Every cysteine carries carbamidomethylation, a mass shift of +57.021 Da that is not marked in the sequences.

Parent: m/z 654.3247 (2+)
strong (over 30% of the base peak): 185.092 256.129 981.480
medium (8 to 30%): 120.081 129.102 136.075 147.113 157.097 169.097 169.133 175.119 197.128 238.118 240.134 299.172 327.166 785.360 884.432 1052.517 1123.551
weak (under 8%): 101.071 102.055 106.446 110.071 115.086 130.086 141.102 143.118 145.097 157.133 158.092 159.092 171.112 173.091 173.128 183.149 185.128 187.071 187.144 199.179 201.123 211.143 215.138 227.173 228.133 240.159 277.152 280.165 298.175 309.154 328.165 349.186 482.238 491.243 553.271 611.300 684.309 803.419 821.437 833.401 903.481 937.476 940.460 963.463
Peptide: SPAAPVTMGFSSR (confident, 99%)
PTMs: none | Molecular formula: C56H90N16O18S | Calculated monoisotopic mass: 1306.6340 Da | Precursor mass error: +0.7 ppm | Explained intensity: 79% | Bonds covered: 9 of 12
Assigned peaks: {"981.480": "y9", "256.129": "b3", "185.092": "b2", "157.097": "a2", "785.360": "y7", "238.118": "b3-H2O", "327.166": "b4", "120.081": "immonium F", "240.134": "int. PAA", "169.097": "int. PA", "169.133": "int. PV-CO", "175.119": "y1", "1052.517": "y10", "299.172": "a4", "884.432": "y8", "1123.551": "y11", "197.128": "int. PV", "684.309": "y6", "553.271": "y5", "141.102": "int. PA-CO", "309.154": "b4-H2O", "228.133": "a3", "963.463": "y9-H2O", "201.123": "int. VT", "298.175": "int. PVT", "491.243": "y9++", "158.092": "y1-NH3", "280.165": "int. PVT-H2O", "173.128": "int. VT-CO", "349.186": "y3", "328.165": "b4 M+1", "482.238": "y9-H2O++"}

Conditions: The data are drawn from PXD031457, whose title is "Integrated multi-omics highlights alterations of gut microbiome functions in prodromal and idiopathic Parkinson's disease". The sample: organism: human gut metagenome; material: feces. Protein digestion was performed with trypsin. Instrument for these spectra: Q Exactive HF.